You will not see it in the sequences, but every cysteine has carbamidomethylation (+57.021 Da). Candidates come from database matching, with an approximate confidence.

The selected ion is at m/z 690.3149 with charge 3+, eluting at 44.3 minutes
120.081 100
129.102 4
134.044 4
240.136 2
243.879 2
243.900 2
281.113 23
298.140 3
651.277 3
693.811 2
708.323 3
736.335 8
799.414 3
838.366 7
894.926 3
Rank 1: KKDEPAEESDGDLGFGLFD
Certainty: 0.90
Mods: none; Backbone bonds with an ion: 6 of 18; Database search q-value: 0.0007; Residues the ladder does not order: D3-D12, L13-G14, F15-G16
What each peak is: 120.08 = imm F; 281.11 = y2; 736.34 = b14++; 838.37 = b16++; 129.10 = b2++; 134.04 = y1; 894.93 = b17++; 298.14 = EPA internal; 651.28 = b12++

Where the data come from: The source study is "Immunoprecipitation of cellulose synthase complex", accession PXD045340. Sample origin: Arabidopsis thaliana. Sample conditions: material: seedlings; genotype: expressing LTi6b-GFP; treatment: control bait LTi6b-GFP; time: 10 days old; extract: GFP-Trap immunoprecipitation, on-bead trypsin digest. The proteins underwent trypsin digestion. Mass spectrometer: Q Exactive. Fragmentation method: HCD.